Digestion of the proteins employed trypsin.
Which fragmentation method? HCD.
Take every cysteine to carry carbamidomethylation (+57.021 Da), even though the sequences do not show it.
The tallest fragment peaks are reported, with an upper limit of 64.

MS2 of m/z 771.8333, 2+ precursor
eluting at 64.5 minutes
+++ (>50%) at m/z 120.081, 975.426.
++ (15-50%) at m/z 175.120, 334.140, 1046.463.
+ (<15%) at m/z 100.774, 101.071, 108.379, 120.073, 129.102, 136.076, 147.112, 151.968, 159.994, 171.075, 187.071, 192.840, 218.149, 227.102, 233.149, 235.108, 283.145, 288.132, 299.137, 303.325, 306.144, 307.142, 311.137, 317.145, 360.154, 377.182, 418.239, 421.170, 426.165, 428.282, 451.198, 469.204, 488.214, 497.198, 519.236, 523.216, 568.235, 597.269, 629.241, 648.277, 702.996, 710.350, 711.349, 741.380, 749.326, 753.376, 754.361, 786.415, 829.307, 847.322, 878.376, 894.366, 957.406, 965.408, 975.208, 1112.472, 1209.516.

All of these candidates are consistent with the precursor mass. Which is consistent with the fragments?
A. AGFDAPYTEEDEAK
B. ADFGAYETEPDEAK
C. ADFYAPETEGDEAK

Selected: C, ADFYAPETEGDEAK. The b and y ion matches total 2 for A, 5 for B and 14 for C.

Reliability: near certain, 99%
Assignments:
m/z 975.426: y9+
m/z 120.081: Imm-F
m/z 1046.463: y10+
m/z 334.140: b3+
m/z 136.076: Imm-Y
m/z 283.145: int. FY-CO
m/z 311.137: int. FY
m/z 519.236: y5+
m/z 749.326: y7+
m/z 1209.516: y11+
m/z 469.204: a4+
m/z 488.214: y9++
m/z 129.102: y1-H2O+
m/z 648.277: y6+
m/z 497.198: b4+
m/z 878.376: y8+
m/z 235.108: int. YA
m/z 147.112: y1+
m/z 187.071: b2+
m/z 957.406: y9-H2O+
m/z 629.241: int. PETEGD
m/z 568.235: b5+
m/z 426.165: int. DFY
m/z 227.102: int. PE
m/z 218.149: y2+
m/z 306.144: a3+
Apparently also in the isolation window: STQLFASCGGDGSVR, charge 2, m/z 771.36; its peaks: y1+ 175.120, b3+ 317.145, y4+ 418.239, y9+ 894.366, y10+ 965.408, y11+ 1112.472